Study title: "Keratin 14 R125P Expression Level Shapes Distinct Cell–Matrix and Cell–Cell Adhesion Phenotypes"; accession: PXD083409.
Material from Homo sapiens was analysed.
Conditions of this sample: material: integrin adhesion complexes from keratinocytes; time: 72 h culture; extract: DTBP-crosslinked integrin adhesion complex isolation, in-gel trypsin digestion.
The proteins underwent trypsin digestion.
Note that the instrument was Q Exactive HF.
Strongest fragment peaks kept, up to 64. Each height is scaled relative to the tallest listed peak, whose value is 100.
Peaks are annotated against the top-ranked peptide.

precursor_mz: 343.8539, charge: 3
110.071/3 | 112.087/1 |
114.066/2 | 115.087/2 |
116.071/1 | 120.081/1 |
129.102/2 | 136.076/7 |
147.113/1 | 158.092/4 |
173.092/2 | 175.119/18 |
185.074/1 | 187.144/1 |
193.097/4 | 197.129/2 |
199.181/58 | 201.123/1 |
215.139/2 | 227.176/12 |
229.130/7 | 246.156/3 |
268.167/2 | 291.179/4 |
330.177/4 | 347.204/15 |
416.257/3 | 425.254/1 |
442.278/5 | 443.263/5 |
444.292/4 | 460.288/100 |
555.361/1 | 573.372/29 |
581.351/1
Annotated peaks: immonium H (110.071); immonium R-NH3 (112.087); immonium Y (136.076); y1-NH3 (158.092); y1 (175.119); a2 (193.097); y5++ (291.179); y4 (444.292); y5 (581.351)
Putative peptide: GYEVHGIVR
Est. probability: 0.90
PTMs: none
Theoretical neutral mass: 1028.5403 Da
Precursor error: -0.4 ppm
Explained intensity: 15%
Bond coverage: 3 of 8
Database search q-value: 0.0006
Protein match: GDP-mannose 4,6 dehydratase (GMDS, O60547)
Protein positions: 47-55
Taxon: Homo sapiens
Precursor neutral mass: 1028.540 Da
Residues the ladder does not order: G1-V4, G6-V8